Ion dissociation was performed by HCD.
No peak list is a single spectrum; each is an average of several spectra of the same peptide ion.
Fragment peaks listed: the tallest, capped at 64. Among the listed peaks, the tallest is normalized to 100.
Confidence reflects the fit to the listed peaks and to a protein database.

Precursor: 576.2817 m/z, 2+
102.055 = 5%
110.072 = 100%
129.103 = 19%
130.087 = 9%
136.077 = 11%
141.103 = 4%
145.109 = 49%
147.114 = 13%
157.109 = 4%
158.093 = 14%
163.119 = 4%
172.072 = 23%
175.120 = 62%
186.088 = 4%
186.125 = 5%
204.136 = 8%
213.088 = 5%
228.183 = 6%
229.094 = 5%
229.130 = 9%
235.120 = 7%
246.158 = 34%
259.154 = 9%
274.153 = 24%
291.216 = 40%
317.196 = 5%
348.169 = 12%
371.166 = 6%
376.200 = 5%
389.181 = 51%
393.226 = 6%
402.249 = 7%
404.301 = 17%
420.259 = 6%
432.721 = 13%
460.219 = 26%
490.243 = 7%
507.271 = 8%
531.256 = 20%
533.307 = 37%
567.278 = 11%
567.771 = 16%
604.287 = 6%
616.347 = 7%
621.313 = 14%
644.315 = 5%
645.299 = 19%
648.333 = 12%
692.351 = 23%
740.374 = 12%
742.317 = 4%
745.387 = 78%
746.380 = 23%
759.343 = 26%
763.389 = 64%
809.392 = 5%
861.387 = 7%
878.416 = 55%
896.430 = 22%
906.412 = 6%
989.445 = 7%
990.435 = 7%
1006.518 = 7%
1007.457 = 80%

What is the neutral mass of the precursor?
1150.549 Da, obtained as 2 × (m/z − 1.00728).

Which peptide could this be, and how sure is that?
{"[+144.1021]-EDAANNFAR": "high"}

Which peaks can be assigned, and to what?
175.120 is y_1 | 246.158 is y_2 | 393.226 is y_3 | 507.271 is y_4 | 621.313 is y_5 | 692.351 is y_6 | 763.389 is y_7 | 878.416 is y_8 | 274.153 is b_1 | 389.181 is b_2 | 460.219 is b_3 | 531.256 is b_4 | 645.299 is b_5 | 759.343 is b_6 | 906.412 is b_7 | 157.109 is y_1-H2O | 158.093 is y_1-NH3 | 229.130 is y_2-NH3 | 376.200 is y_3-NH3 | 490.243 is y_4-NH3 | 604.287 is y_5-NH3 | 861.387 is y_8-NH3 | 371.166 is b_2-H2O | 742.317 is b_6-NH3 | 567.278 is precursor-H2O++ | 567.771 is precursor-NH3++ | 186.088 is int(AN) | 229.094 is int(NN) | 102.055 is imm. E | 145.109 is intact tag

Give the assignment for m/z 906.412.
m/z 906.412 corresponds to b_7, i.e. the first 7 residues (EDAANNF), charge 1+.

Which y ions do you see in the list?
y1, y2, y3, y4, y5, y6, y7 and y8.

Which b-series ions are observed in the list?
b1, b2, b3, b4, b5, b6 and b7.